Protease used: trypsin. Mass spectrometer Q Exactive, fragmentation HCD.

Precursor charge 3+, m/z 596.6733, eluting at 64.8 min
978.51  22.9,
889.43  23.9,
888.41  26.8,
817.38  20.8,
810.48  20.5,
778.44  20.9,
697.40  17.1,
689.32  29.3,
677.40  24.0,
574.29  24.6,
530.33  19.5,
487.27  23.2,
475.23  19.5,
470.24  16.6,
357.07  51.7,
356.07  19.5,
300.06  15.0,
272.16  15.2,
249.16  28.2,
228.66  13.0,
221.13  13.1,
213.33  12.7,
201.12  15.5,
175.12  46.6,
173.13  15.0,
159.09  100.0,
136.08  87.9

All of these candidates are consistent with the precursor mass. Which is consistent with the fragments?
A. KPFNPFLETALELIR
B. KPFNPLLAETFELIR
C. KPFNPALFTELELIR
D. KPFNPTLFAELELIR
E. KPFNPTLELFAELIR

B, that is, KPFNPLLAETFELIR.

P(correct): 99%
Peak labels: y1 175.12, y5 677.40, b4 487.27, y8 978.51, y6 778.44, b7 810.48, y4 530.33, b6 697.40, b4-NH3 470.24